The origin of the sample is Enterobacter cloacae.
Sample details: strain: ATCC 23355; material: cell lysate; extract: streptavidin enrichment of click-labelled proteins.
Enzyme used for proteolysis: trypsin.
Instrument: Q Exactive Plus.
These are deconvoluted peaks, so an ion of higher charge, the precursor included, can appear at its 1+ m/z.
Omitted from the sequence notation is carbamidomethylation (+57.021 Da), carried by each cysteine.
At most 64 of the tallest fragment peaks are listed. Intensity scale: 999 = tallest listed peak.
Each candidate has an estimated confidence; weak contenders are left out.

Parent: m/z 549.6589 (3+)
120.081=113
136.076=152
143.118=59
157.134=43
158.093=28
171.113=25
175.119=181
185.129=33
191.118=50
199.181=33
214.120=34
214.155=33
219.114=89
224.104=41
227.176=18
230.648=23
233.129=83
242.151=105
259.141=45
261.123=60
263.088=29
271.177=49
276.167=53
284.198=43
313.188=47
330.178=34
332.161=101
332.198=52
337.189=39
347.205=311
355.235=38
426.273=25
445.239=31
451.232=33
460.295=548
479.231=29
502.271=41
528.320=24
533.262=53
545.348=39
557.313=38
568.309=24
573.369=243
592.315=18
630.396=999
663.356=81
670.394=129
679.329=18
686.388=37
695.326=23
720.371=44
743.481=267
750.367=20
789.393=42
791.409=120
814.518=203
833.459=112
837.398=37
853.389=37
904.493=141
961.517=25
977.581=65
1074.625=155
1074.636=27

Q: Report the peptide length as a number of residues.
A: 15 residues long.

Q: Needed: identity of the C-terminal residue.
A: The residue is arginine (R).

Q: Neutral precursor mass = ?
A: In daltons, 1645.955, from (m/z − 1.00728) × 3.

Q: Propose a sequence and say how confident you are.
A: FAIQIPYALGIIATR
Reliability: 99%

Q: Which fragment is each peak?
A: 175.12 y1, 276.17 y2, 347.21 y3, 230.65 y4++, 573.37 y5, 630.40 y6, 743.48 y7, 814.52 y8, 977.58 y9, 1074.64 y10, 219.11 b2, 332.20 b3, 670.39 b6, 833.46 b7, 904.49 b8, 158.09 y1-NH3, 259.14 y2-NH3, 330.18 y3-NH3, 191.12 a2, 143.12 internal LG-CO, 157.13 internal AI-CO, 171.11 internal LG, 185.13 internal AI, 199.18 internal II-CO, 214.16 internal IQ-CO, 227.18 internal II, 233.13 internal PY-CO, 242.15 internal IQ, 261.12 internal PY, 284.20 internal LGI, 313.19 internal AIQ, 332.16 internal PYA, 355.24 internal IQI, 426.27 internal AIQI, 502.27 internal QIPY, 120.08 imm(F), 136.08 imm(Y)

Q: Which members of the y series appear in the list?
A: y1, y2, y3, y4, y5, y6, y7, y8, y9 and y10.

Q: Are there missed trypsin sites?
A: Missed cleavages: none.

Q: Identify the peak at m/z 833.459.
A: That's b7 at m/z 833.459, in other words the first 7 residues (FAIQIPY), charge 1+.

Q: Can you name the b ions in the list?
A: b2, b3, b6, b7 and b8.